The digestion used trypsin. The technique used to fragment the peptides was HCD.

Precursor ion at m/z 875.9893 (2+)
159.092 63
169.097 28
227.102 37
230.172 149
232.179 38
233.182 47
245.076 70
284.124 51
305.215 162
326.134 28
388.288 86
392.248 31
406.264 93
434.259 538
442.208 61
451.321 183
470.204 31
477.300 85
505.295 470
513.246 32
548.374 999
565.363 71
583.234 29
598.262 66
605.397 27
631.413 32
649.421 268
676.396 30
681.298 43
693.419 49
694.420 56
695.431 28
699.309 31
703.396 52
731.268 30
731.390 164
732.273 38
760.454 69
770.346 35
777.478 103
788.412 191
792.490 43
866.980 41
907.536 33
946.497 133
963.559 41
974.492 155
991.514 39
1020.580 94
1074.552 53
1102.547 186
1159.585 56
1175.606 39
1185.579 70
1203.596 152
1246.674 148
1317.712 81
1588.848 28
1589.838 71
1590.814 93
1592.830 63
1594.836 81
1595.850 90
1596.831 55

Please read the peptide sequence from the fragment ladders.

With a charge of 2+, the precursor at m/z 875.9893 amounts to 1749.964 Da as a neutral molecule.

y series read C-terminus first; origin at water plus a proton (19.018):
y1 451.321: +432.303 = K(+304.21)
y2 548.374: +97.053 = P
y3 649.421: +101.047 = T
y4 777.478: +128.057 = Q
y5 963.559: +186.081 = W
y6 1020.580: +57.021 = G
y8 1246.674: +226.094 = a mass that would fit E + P
y9 1317.712: +71.038 = A
From the last y ion up to MH+: 433.26 = E with the terminal +304.21

With a proton (1.007) as the starting point, the b ladder from the N-terminus reads:
b1 434.259: +433.252 = E with the terminal +304.21
b2 505.295: +71.036 = A
b4 731.390: +226.095 = a mass that would fit E + P
b5 788.412: +57.022 = G
b6 974.492: +186.080 = W
b7 1102.547: +128.055 = Q
b8 1203.596: +101.049 = T
Whole peptide (MH+, less water) minus the last b ion: 529.36 = a mass that would fit K(+304.21) + P

So far the sequence reads (+304.21)-EA(226.095 Da)GWQTPK(+304.21), with masses in place of the unread parts.

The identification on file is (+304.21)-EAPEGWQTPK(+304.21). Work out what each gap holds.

PE weighs 226.095, for the gap of 226.095.
The whole peptide comes to 1749.955 Da, against 1749.964 measured.

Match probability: 99%
Labelled peaks: [(159.092, "imm W"), (169.097, "int. AP"), (227.102, "int. PE"), (284.124, "int. PEG"), (305.215, "cleaved tag"), (406.264, "a1"), (434.259, "b1"), (451.321, "y1"), (470.204, "int. PEGW"), (477.300, "a2"), (505.295, "b2"), (513.246, "int. WQTP"), (548.374, "y2"), (598.262, "int. PEGWQ"), (631.413, "y3-H2O"), (649.421, "y3"), (699.309, "int. PEGWQT"), (703.396, "a4"), (731.390, "b4"), (760.454, "y4-NH3"), (777.478, "y4"), (788.412, "b5"), (866.980, "parent-H2O++"), (946.497, "a6"), (963.559, "y5"), (974.492, "b6"), (1020.580, "y6"), (1074.552, "a7"), (1102.547, "b7"), (1175.606, "a8"), (1185.579, "b8-H2O"), (1203.596, "b8"), (1246.674, "y8"), (1317.712, "y9")]